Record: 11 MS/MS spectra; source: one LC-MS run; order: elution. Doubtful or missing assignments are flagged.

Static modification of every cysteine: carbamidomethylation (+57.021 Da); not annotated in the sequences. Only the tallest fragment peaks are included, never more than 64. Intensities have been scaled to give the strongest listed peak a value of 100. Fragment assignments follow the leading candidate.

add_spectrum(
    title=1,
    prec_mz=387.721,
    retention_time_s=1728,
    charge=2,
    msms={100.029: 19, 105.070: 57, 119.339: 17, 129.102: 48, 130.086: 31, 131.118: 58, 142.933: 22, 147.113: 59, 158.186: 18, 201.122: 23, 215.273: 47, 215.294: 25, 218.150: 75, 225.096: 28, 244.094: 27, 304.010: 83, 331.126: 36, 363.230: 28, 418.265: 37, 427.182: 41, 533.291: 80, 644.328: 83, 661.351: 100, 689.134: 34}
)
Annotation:
147.113,y1 +K
218.150,y2 +A
418.265,y4 +SL
533.291,y5 +D
661.351,y6 +Q
129.102,y1-H2O
130.086,y1-NH3
201.122,y2-NH3
644.328,y6-NH3
427.182,b4-NH3
244.094,int QD
331.126,int QDS
Proposed peptides: {"IQDSLAK": "98%"}

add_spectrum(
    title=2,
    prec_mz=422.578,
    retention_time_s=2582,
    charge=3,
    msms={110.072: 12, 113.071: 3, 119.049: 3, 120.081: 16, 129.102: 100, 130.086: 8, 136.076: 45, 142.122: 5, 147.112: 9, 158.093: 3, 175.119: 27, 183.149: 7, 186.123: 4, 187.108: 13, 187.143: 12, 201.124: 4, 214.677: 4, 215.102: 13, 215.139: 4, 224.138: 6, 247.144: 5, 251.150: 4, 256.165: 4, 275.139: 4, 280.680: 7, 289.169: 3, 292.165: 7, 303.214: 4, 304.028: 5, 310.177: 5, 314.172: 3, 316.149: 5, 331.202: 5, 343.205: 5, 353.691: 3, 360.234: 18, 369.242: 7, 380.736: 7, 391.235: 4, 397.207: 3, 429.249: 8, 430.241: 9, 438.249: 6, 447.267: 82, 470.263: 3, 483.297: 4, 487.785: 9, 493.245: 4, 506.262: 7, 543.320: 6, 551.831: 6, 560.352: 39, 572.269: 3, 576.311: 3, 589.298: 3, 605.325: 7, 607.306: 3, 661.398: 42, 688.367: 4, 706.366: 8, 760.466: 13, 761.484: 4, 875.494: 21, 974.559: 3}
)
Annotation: no assignments
Proposed peptides: no reliable match

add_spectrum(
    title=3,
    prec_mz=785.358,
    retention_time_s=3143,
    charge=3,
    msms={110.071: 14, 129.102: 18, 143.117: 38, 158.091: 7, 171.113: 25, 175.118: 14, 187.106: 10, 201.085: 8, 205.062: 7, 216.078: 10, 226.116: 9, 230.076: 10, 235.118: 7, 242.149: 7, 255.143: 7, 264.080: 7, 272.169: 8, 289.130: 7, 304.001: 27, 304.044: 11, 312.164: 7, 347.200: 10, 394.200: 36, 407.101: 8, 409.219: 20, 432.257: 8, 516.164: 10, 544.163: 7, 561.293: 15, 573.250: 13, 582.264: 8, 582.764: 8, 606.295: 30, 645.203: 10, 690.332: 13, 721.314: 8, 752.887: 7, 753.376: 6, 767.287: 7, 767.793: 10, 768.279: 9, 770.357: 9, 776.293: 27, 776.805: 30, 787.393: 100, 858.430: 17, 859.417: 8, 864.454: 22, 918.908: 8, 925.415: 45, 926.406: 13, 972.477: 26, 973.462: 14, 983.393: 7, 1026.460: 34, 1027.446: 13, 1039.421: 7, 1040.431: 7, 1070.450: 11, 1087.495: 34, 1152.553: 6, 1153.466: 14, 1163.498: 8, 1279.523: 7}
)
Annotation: no assignments
Proposed peptides: none found

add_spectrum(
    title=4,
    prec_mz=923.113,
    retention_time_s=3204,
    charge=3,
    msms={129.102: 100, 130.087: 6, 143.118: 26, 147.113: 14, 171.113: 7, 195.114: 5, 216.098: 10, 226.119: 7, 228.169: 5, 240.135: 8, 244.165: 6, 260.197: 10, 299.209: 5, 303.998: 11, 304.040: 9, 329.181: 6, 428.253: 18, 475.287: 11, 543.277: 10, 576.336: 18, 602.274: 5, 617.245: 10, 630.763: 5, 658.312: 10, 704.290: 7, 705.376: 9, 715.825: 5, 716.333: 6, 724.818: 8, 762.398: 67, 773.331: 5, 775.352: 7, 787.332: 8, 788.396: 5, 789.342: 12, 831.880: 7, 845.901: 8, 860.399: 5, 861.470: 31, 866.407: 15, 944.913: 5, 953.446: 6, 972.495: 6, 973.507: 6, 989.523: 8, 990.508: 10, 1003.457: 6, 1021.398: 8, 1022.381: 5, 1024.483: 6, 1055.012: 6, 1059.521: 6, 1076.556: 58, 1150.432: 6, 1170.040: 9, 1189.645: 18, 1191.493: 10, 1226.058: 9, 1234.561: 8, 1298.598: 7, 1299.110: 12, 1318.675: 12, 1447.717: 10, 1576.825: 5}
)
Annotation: no assignments
Proposed peptides: not identified

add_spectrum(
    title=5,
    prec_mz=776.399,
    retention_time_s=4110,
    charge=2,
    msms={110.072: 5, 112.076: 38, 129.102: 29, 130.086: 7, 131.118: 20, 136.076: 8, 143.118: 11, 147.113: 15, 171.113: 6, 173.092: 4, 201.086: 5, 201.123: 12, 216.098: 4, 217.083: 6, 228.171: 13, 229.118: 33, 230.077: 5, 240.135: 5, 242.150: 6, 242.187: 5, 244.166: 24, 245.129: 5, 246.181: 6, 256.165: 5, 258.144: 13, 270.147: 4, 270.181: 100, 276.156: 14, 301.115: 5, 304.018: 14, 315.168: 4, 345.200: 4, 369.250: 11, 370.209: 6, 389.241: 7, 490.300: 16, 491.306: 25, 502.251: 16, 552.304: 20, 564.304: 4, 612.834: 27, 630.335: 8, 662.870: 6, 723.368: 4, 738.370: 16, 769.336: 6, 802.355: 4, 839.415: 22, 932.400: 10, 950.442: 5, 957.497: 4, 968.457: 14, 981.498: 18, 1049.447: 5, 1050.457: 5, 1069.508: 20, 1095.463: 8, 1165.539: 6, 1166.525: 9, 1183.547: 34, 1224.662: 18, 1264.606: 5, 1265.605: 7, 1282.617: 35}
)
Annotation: no assignments
Proposed peptides: not identified

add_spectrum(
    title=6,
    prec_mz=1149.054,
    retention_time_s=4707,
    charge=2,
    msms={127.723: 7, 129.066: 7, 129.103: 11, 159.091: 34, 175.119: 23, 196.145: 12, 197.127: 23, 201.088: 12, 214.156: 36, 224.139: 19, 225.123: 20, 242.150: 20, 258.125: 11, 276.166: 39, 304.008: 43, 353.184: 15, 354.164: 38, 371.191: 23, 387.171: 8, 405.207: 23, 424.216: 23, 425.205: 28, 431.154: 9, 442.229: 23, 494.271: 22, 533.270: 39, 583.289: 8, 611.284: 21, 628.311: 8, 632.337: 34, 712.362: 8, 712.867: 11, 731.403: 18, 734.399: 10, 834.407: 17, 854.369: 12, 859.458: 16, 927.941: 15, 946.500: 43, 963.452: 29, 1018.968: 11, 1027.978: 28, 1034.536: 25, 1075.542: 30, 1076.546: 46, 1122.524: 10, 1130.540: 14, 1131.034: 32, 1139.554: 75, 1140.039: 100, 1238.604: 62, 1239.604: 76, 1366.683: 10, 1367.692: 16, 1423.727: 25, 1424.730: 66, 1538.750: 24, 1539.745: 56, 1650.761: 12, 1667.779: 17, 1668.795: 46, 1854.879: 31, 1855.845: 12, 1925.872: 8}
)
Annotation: no assignments
Proposed peptides: unidentified

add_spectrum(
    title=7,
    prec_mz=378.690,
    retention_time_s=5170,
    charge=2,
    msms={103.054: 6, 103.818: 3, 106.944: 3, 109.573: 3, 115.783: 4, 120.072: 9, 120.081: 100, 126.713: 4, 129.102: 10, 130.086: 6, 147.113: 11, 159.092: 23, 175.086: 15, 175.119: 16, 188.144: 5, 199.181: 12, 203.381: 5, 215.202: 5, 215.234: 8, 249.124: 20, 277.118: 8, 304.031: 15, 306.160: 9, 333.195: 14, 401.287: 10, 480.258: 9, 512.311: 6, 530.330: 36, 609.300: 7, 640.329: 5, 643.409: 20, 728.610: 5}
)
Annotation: no assignments
Proposed peptides: no confident match

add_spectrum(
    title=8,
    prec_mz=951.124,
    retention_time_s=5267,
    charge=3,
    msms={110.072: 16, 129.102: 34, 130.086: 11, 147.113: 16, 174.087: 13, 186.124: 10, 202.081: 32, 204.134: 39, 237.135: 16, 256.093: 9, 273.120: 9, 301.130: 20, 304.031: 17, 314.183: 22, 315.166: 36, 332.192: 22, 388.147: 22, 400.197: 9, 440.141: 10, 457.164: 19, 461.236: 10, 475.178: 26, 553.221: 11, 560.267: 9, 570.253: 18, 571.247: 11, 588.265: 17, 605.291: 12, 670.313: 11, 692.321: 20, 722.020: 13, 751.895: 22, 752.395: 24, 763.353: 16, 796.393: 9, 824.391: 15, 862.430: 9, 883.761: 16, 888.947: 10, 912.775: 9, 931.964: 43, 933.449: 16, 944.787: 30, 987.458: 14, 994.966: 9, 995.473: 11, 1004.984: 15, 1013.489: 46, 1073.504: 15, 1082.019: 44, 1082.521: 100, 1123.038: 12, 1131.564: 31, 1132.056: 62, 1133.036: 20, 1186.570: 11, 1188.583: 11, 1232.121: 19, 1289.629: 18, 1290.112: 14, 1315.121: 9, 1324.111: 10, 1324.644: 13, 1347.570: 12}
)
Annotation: no assignments
Proposed peptides: not identified

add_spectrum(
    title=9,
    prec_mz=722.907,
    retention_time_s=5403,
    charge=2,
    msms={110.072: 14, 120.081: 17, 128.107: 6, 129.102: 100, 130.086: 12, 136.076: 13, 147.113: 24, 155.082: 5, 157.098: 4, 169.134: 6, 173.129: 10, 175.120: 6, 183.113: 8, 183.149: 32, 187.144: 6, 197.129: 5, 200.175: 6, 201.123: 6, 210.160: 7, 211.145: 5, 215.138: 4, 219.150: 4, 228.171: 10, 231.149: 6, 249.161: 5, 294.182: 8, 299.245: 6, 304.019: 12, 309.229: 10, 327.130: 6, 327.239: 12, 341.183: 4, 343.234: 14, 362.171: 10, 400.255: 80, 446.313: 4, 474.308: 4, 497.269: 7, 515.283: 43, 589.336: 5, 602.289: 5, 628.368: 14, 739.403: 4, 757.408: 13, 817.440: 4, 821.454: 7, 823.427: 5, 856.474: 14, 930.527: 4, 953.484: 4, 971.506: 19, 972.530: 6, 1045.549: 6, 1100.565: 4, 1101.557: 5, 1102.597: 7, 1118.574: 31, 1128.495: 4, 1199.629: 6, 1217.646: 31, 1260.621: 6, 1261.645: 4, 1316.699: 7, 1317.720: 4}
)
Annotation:
175.120,y1 +R
1118.574,y11
1217.646,y12 +V
228.171,b2 +VK
327.239,b3 +V
1100.565,y11-H2O
1101.557,y11-NH3
1199.629,y12-H2O
210.160,b2-H2O
211.145,b2-NH3
309.229,b3-H2O
200.175,a2
299.245,a3
Proposed peptides: {"VKVSGRLAGAEMAR": "60%"}

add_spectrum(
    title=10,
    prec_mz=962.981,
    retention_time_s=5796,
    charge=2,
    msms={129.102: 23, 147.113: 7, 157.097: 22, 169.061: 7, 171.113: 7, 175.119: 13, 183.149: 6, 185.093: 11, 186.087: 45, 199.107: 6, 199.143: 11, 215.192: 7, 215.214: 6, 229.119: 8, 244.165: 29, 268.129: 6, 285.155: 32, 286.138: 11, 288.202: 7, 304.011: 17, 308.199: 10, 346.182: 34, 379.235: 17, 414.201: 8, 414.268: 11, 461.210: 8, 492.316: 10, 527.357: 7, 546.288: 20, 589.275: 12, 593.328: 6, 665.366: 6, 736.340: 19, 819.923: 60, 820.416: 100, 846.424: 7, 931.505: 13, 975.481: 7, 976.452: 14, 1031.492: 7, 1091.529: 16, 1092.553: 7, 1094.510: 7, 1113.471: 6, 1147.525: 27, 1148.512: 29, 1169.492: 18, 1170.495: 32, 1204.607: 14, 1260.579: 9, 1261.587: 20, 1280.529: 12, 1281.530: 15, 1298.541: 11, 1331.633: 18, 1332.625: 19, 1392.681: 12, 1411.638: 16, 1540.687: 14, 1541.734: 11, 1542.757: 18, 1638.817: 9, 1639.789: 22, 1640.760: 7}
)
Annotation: no assignments
Proposed peptides: unassigned
Some peaks fit a peptide that may have been co-isolated: GVESCGMLCSSTELGLPK, 2+, precursor 962.94. Ions: y1 147.113, b2 157.097, y2 244.165, b3 286.138, y4 414.268, y5 527.357, y9 931.505, y13 1392.681

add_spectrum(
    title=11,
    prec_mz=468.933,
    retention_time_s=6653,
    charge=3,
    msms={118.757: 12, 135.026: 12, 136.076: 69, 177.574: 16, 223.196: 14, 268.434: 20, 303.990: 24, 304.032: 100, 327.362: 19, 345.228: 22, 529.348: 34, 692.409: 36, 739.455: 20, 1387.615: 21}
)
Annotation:
345.228,y3 +LGR
529.348,y5 +AI
692.409,y6 +Y
136.076,immonium Y
Proposed peptides: {"NKEDILYAILGR": "90%"}

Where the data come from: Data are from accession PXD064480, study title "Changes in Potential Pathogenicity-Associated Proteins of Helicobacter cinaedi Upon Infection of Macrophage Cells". The origin of the sample is Helicobacter cinaedi CCUG 18818 = ATCC BAA-847. Proteome of Helicobacter cinaedi strain BAA-847 was profiled under standard culture conditions and after 24 h infection of M1-type macrophages derived from donor blood, to find proteins linked to pathogenicity and foam cell formation. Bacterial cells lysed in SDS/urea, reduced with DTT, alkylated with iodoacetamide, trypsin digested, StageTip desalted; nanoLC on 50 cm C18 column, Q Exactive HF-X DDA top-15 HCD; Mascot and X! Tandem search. Conditions of this sample: strain: ATCC BAA-847. Digestion: trypsin.